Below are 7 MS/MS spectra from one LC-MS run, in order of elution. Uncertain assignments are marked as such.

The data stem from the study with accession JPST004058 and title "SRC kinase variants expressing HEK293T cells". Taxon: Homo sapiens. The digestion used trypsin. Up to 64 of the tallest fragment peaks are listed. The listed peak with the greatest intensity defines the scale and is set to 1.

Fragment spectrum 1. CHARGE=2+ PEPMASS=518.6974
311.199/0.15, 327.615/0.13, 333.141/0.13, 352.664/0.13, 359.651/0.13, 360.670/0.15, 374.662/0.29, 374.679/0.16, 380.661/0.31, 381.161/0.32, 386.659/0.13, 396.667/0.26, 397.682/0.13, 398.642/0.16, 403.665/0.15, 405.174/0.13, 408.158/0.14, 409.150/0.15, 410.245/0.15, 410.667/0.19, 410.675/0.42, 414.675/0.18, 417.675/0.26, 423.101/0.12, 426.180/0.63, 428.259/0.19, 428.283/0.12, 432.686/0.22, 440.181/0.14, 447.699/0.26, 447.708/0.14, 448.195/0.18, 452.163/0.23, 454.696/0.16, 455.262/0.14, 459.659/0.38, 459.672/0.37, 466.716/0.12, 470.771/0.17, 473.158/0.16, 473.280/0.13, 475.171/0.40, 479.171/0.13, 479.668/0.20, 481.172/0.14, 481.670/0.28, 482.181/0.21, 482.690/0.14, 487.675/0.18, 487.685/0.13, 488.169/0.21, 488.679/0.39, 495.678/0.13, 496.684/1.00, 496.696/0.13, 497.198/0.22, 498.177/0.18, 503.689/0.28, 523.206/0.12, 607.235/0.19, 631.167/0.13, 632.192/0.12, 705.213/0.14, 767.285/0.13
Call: not identified
Neutral mass: 1035.380 Da

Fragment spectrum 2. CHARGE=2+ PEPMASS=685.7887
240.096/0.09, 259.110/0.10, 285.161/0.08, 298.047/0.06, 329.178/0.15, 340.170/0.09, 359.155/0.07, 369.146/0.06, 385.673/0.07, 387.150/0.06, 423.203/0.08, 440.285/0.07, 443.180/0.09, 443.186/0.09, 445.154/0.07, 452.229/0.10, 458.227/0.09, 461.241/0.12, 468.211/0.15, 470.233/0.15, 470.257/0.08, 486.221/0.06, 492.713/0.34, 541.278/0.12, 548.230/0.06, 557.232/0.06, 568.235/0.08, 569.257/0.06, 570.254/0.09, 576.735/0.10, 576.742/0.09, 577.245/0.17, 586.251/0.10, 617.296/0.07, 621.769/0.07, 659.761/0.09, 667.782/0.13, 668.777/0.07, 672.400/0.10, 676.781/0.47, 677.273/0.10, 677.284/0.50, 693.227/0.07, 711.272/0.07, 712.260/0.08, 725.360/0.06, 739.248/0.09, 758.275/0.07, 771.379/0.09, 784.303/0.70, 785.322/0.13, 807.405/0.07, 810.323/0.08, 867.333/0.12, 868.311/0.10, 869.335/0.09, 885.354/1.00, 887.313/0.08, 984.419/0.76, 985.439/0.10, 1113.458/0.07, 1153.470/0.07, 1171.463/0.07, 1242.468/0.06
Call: unassigned
Neutral mass: 1369.563 Da

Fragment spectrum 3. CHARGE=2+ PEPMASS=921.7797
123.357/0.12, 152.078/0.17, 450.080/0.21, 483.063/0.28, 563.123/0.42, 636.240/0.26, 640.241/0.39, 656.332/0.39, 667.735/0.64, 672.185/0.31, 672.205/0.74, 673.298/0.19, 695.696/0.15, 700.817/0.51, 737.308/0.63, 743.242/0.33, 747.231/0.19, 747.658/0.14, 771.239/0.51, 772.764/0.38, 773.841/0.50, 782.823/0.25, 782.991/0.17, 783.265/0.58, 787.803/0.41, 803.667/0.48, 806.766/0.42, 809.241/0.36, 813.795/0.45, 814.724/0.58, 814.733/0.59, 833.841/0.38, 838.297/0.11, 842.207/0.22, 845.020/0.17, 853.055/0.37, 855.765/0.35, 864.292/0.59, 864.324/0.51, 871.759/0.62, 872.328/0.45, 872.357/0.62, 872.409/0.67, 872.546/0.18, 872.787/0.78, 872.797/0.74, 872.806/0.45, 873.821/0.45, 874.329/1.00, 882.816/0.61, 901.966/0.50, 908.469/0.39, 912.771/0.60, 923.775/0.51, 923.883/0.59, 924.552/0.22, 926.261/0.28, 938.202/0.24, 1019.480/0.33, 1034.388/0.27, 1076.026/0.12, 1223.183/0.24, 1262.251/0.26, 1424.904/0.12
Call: no reliable match
Neutral mass: 1841.545 Da

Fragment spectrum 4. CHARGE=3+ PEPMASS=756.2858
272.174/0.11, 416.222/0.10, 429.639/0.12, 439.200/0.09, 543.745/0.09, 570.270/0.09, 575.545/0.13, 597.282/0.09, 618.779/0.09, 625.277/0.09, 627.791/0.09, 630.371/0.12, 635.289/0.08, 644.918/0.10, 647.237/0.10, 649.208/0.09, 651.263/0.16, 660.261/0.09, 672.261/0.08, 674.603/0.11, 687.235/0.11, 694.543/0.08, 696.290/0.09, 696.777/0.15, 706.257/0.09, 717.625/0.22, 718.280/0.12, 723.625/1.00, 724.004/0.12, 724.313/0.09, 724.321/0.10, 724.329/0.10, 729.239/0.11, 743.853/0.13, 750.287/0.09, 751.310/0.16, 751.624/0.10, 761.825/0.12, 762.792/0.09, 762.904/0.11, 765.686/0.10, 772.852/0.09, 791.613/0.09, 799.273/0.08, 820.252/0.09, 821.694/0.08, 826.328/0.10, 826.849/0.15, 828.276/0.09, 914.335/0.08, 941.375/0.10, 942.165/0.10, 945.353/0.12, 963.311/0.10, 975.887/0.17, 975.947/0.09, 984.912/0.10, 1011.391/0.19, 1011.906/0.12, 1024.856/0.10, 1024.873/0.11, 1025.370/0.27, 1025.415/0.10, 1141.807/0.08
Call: unknown
Neutral mass: 2265.836 Da

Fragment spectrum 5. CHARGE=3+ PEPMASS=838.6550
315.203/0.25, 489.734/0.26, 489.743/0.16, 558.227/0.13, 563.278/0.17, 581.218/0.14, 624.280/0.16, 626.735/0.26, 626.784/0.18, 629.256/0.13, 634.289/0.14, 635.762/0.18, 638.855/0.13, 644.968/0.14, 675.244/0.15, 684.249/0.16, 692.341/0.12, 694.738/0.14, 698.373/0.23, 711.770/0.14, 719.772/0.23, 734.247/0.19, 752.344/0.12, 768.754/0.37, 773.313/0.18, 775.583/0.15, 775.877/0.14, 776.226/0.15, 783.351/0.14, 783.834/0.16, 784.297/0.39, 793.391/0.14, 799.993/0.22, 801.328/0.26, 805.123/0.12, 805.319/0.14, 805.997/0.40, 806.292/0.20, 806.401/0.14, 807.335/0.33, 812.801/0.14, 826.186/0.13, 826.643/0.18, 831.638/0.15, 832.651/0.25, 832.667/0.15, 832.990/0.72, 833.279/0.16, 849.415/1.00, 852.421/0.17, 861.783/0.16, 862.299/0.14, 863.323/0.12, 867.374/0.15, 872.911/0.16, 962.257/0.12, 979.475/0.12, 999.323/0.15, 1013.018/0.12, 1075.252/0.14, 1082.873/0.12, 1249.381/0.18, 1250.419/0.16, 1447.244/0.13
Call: not identified
Neutral mass: 2512.943 Da

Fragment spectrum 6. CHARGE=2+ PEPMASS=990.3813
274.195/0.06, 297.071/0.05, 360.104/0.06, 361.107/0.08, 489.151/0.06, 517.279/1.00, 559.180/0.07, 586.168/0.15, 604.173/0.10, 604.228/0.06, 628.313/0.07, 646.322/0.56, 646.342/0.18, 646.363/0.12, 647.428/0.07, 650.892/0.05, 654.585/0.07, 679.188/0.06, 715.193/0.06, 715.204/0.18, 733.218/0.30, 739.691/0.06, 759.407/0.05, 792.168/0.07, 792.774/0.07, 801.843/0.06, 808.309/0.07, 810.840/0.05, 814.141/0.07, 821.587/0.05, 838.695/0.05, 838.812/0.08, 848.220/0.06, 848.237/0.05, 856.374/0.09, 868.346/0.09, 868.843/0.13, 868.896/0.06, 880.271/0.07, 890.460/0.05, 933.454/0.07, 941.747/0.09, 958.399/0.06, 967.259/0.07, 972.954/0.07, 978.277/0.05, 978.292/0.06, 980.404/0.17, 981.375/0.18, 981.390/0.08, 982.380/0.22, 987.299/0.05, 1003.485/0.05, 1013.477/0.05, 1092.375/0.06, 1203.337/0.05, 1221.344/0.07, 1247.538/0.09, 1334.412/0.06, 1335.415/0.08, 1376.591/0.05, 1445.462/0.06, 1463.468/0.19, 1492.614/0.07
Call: no reliable match
Neutral mass: 1978.748 Da

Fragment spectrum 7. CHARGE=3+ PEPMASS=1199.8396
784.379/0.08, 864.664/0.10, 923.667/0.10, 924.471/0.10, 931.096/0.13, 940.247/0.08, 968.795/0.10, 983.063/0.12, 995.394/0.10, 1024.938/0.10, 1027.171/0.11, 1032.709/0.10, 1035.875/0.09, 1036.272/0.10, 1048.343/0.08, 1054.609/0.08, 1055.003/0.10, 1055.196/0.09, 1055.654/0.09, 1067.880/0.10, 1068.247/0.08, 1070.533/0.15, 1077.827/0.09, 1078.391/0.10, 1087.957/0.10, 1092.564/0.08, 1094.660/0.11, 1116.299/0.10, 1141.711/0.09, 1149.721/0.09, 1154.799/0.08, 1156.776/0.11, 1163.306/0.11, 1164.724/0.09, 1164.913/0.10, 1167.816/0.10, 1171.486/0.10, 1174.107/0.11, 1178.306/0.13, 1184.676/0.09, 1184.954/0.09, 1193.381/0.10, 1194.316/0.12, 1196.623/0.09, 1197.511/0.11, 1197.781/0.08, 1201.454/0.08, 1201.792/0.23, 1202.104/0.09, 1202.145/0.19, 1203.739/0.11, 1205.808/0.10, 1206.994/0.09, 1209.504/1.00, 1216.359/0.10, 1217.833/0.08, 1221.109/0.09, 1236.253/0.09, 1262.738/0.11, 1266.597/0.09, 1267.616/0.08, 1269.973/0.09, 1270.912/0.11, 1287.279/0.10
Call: none found
Neutral mass: 3596.497 Da